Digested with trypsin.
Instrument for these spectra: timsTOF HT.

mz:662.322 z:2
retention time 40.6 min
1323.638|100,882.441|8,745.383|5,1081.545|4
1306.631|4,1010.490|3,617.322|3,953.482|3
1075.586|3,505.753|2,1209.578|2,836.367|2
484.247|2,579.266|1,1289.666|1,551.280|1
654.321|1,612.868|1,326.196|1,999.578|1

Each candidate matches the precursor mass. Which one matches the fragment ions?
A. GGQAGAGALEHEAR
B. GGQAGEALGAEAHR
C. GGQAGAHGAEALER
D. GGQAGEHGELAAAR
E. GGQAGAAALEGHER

Candidate C: GGQAGAHGAEALER. Matched fragment ions of the b and y series: 6 for A, 5 for B, 10 for C, 5 for D and 6 for E.

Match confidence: very high
Peak identities: 1323.638 precursor, 882.441 y8, 745.383 y7, 1081.545 y11, 1010.490 y10, 617.322 y5, 953.482 y9, 505.753 y10^2+, 1209.578 y12, 836.367 b10, 579.266 b7